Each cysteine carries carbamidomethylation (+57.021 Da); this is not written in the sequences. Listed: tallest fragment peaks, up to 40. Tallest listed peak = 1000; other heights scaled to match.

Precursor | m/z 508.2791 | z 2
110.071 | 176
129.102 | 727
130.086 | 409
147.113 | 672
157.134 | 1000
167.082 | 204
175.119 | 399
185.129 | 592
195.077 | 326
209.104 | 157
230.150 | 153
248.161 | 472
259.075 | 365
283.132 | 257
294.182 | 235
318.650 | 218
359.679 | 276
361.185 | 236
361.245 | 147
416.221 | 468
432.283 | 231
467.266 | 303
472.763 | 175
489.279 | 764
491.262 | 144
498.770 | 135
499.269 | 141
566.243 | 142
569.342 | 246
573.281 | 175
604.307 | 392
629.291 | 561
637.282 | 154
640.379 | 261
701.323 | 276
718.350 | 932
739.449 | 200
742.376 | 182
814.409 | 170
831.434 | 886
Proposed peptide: ALLNDKGER (confidence 99%)
PTMs: none; Precursor mass error: -2.1 ppm; Explained intensity: 47%; Backbone bonds with an ion: 7 of 8; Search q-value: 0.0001; Protein match: Translation initiation factor IF-2 (infB, Q8R5Z1)
Interpreted peaks:
110.071 | 176 "n/a"
129.102 | 727 "n/a"
130.086 | 409 "n/a"
147.113 | 672 "n/a"
157.134 | 1000 "a2+"
167.082 | 204 "n/a"
175.119 | 399 "y1+"
185.129 | 592 "b2+"
195.077 | 326 "n/a"
209.104 | 157 "n/a"
230.150 | 153 "n/a"
248.161 | 472 "n/a"
259.075 | 365 "n/a"
283.132 | 257 "n/a"
294.182 | 235 "n/a"
318.650 | 218 "n/a"
359.679 | 276 "y6++"
361.185 | 236 "y3+"
361.245 | 147 "n/a"
416.221 | 468 "y7++"
432.283 | 231 "n/a"
467.266 | 303 "n/a"
472.763 | 175 "y8++"
489.279 | 764 "y4+"
491.262 | 144 "n/a"
498.770 | 135 "n/a"
499.269 | 141 "n/a"
566.243 | 142 "n/a"
569.342 | 246 "n/a"
573.281 | 175 "n/a"
604.307 | 392 "y5+"
629.291 | 561 "n/a"
637.282 | 154 "n/a"
640.379 | 261 "n/a"
701.323 | 276 "y6-NH3+"
718.350 | 932 "y6+"
739.449 | 200 "n/a"
742.376 | 182 "n/a"
814.409 | 170 "y7-NH3+"
831.434 | 886 "y7+"
Probably co-isolated: QM[Oxidation]VAHALTK (2+, m/z 507.77): y1+ 147.113, y2+ 248.161, y3+ 361.245, y4+ 432.283, y5+ 569.342, y6+ 640.379, y7+ 739.449

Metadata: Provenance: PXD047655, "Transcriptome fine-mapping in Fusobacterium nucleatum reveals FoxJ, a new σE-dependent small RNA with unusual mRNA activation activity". Organism of origin: Fusobacterium nucleatum subsp. nucleatum ATCC 23726. Experimental condition: strain: ATCC 23726; material: cells; genome: NZ_CP028109.1. Proteolysis: trypsin. Instrument: Orbitrap Fusion, HCD.